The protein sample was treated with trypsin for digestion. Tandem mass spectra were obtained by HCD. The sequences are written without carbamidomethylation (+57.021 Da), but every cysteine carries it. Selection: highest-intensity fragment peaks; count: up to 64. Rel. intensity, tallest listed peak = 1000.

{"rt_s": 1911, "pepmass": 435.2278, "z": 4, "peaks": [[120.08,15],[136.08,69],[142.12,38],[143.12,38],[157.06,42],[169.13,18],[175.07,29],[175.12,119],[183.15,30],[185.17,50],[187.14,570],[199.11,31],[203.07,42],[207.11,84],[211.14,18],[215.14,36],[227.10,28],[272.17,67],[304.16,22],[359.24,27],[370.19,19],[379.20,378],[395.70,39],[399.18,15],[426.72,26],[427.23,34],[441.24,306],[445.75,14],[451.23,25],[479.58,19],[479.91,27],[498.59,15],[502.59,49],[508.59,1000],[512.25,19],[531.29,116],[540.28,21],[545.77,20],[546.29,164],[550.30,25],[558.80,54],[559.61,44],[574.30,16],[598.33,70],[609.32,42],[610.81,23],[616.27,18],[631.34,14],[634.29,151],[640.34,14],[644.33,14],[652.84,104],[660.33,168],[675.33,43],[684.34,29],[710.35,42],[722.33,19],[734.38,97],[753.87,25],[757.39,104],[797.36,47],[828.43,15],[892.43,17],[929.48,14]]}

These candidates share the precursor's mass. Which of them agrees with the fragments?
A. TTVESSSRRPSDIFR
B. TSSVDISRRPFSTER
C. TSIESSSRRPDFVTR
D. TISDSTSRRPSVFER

D

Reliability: 0.99
Peaks accounted for:
ion	m/z
imm. F	120.08
internal-SD-CO	175.07
y1	175.12
a2	187.14
internal-SD	203.07
b2	215.14
y2	304.16
y11³⁺	441.24
y7²⁺	445.75
y3	451.23
y12³⁺	479.58
y12³⁺ 13C	479.91
y13³⁺	508.59
y14³⁺	546.29
y4	550.30
y9-NH3²⁺	558.80
y10-NH3²⁺	609.32
b12²⁺	644.33
y11-NH3²⁺	652.84
y12-NH3²⁺	710.35
y6	734.38
y13-NH3²⁺	753.87